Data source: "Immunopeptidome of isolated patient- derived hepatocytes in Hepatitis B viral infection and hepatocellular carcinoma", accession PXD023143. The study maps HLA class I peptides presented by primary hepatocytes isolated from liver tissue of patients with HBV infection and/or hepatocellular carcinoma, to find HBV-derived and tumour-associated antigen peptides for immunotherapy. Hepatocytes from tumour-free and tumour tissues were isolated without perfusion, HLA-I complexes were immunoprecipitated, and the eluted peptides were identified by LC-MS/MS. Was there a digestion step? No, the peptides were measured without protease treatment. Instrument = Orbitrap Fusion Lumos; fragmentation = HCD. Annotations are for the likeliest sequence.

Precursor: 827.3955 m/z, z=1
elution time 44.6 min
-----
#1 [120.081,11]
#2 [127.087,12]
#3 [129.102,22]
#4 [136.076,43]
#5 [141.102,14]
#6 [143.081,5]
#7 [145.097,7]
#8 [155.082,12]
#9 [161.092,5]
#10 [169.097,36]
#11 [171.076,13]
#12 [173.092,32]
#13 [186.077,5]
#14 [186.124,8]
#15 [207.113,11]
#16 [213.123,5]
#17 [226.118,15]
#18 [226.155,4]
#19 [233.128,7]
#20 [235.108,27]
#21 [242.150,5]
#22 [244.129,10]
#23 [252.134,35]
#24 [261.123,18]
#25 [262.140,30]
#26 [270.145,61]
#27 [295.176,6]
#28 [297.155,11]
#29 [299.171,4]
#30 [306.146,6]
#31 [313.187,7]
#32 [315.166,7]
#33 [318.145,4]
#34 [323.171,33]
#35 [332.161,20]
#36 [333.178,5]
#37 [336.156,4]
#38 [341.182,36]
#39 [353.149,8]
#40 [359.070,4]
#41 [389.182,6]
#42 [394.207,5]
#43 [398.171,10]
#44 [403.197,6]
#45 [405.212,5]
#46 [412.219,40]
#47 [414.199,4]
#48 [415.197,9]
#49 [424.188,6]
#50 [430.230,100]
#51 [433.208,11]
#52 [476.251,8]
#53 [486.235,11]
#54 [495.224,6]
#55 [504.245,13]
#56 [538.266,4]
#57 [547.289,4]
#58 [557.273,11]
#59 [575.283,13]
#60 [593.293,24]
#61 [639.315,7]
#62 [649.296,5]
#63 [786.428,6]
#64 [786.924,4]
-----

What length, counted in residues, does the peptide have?
The peptide has 8 residues.

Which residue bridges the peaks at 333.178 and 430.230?
The residue matching the gap of 97.052 is proline (P), residue mass 97.053.

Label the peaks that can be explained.
430.23 → y5
270.15 → internal PAT
136.08 → imm. Y
412.22 → y5-H2O
341.18 → internal PATA
252.13 → internal PAT-H2O
262.14 → y3
235.11 → b2
593.29 → y6
332.16 → internal AYP
575.28 → y6-H2O
207.11 → a2
433.21 → internal YPAT
244.13 → y3-H2O
398.17 → b3
315.17 → y4-H2O
403.20 → internal AYPA
495.22 → b4
333.18 → y4
143.08 → y2-H2O
161.09 → y2
649.30 → b6-H2O

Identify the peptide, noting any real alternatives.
{"YAYPATAA": 0.99}

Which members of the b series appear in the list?
b2, b3 and b4.

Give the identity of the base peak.
At m/z 430.230: y5, corresponding to the last 5 residues (PATAA), charge 1+.

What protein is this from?
Probable ATP-dependent RNA helicase DDX5 (DDX5, P17844), residues 593 to 600.